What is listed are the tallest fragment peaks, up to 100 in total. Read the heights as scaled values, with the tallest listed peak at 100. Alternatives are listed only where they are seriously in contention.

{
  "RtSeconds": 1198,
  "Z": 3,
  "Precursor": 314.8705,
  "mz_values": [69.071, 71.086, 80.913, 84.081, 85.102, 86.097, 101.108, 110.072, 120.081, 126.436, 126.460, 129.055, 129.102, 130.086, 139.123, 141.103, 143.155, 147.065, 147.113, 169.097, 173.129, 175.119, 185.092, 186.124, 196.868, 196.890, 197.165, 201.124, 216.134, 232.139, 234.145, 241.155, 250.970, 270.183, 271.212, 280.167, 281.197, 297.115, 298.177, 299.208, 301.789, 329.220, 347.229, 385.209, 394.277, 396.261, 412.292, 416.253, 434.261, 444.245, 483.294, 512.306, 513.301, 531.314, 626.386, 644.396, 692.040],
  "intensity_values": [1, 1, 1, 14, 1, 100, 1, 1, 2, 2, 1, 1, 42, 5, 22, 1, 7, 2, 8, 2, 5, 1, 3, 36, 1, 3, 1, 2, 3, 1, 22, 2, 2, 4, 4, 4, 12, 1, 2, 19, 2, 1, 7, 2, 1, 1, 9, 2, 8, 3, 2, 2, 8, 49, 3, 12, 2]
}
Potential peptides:
- LGKIPSISK (confidence 0.99)
Formula: C43H79N11O12
Error: -1.4 ppm
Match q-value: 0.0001
Precursor neutral mass: 941.590 Da
Order taken from the database: L1-K3
Ions assigned: 84.081 = K-NH3 immonium, 86.097 = L/I immonium, 101.108 = K immonium, 129.102 = y1-H2O, 130.086 = y1-NH3, 141.103 = b3-H2O++, 147.113 = y1, 173.129 = internal SI-CO, 185.092 = internal PS, 186.124 = internal GK, 201.124 = internal SI, 216.134 = y2-H2O, 234.145 = y2, 271.212 = a3, 280.167 = internal IPS-H2O, 281.197 = b3-H2O, 298.177 = internal IPS, 299.208 = b3, 329.220 = y3-H2O, 347.229 = y3, 385.209 = internal PSIS, 394.277 = b4-H2O, 396.261 = internal GKIP, 412.292 = b4, 416.253 = y4-H2O, 434.261 = y4, 513.301 = y5-H2O, 531.314 = y5, 626.386 = y6-H2O, 644.396 = y6

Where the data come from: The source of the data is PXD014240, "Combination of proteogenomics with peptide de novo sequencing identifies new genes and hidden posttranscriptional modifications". Species of origin: Sordaria macrospora. Conditions of this sample: strain: R19027 (wild type); genotype: wild type; genome: PRJNA391581; material: mycelium; time: 7 days; medium: BMM liquid medium; method: trypsin digestion, pH 8. Digest: trypsin.